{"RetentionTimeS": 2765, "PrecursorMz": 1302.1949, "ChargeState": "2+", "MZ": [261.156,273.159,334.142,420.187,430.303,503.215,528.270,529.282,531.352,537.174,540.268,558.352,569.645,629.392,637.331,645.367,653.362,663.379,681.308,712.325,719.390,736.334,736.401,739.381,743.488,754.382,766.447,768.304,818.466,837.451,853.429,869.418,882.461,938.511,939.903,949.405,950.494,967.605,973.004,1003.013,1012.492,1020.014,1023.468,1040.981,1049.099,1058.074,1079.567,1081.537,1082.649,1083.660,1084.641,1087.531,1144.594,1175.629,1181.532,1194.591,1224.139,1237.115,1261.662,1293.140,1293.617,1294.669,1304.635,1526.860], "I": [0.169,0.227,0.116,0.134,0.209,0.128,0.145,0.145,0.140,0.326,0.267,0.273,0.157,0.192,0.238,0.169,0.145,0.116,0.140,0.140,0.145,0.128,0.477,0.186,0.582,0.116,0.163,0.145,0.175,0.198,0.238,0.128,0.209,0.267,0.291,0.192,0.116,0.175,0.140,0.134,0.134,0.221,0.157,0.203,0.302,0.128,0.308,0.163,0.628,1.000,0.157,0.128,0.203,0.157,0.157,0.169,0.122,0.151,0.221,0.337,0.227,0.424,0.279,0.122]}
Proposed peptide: GVGIYFVTQNPMDVPSGVLAQLGLK (confidence 65%) / GVGLYFVTQNPMDVPSGVLAQLGLK (confidence 25%)
These differ only by I and L, which have the same mass.
Peak labels for the leading candidate: y4 at 430.303, y5 at 558.352, y6 at 629.392, b6 at 637.331, b7 at 736.401, b8 at 837.451, y10-H2O at 967.605, b10 at 1079.567, y11 at 1082.649, y23++ at 1224.139

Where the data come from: The sample originates from Flavobacterium sp. F52. Cultures harvested at mid-late growth, lysed by boiling in LDS buffer, single SDS-PAGE gel band excised, reduced/alkylated, trypsin digested; nanoLC-ESI-MS/MS on Orbitrap Fusion, 60 min gradient, 25 cm column; MaxQuant LFQ. Protease used: trypsin. Mass spectrometer used: Orbitrap Fusion.